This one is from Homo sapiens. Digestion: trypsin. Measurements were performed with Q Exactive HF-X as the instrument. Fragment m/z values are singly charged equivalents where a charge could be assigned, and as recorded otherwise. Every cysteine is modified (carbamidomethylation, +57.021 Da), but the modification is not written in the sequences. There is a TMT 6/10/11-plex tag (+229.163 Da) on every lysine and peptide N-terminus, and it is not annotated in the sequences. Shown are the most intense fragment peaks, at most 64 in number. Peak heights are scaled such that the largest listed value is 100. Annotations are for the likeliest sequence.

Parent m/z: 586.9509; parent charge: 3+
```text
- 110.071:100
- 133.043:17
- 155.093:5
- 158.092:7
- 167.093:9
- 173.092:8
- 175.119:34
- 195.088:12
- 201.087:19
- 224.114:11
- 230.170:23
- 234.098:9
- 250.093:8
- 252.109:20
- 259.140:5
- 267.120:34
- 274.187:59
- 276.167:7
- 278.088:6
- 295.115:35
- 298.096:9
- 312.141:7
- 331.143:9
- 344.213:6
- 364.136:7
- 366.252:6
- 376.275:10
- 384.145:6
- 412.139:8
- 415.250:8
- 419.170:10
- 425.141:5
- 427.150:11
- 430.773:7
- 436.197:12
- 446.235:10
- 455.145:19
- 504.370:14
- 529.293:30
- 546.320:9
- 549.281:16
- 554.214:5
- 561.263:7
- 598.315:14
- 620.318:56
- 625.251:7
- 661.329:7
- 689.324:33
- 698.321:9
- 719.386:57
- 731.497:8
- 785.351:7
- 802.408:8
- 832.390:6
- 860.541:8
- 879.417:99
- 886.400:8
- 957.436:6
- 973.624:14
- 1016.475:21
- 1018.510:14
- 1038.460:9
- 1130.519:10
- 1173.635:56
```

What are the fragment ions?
[(110.071, "imm(H)"), (133.043, "imm(C(cam))"), (158.092, "y1-NH3"), (175.119, "y1"), (230.170, "tag ion"), (274.187, "y2"), (344.213, "b1"), (415.250, "b2"), (425.141, "internal HDGD"), (446.235, "y4"), (529.293, "b3"), (561.263, "y5"), (661.329, "a4"), (689.324, "b4"), (698.321, "y6"), (785.351, "y7"), (802.408, "b5"), (886.400, "y8"), (957.436, "y9")]

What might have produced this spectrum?
#1 NANCLATSHDGDVR (0.99)

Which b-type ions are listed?
b1, b2, b3, b4 and b5.

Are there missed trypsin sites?
Zero.